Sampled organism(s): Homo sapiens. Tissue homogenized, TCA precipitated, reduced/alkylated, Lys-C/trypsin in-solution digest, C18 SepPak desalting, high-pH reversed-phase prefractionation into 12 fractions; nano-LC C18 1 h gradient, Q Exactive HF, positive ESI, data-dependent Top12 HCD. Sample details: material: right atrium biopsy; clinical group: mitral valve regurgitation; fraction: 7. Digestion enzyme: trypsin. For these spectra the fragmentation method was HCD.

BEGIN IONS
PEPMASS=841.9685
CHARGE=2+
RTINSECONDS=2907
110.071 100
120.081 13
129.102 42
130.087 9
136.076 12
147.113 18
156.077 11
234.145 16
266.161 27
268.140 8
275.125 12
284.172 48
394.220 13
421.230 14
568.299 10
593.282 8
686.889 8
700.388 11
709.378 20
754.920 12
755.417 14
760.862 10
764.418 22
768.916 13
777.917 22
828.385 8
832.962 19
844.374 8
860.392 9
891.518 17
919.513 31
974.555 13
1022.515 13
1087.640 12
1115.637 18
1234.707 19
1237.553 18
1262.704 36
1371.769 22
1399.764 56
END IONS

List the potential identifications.
[Gln->pyro-Glu]-QRVWGVPIPVFHHK
Match probability: 99%
Other candidates: nothing close

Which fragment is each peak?
147.113 is y1, 284.172 is y2, 421.230 is y3, 568.299 is y4, 764.418 is y6, 974.555 is y8, 268.140 is b2, 709.378 is b6, 919.513 is b8, 1115.637 is b10, 1262.704 is b11, 1399.764 is b12, 700.388 is b12 2+, 768.916 is b13 2+, 129.102 is y1-H2O, 130.087 is y1-NH3, 266.161 is y2-H2O, 593.282 is b5-NH3, 891.518 is a8, 1087.640 is a10, 1234.707 is a11, 1371.769 is a12, 832.962 is precursor-H2O 2+, 275.125 is internal HH, 110.071 is imm H, 120.081 is imm F

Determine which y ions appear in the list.
y1, y2, y3, y4, y6 and y8.

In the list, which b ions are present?
b2, b6, b8, b10, b11, b12 and b13.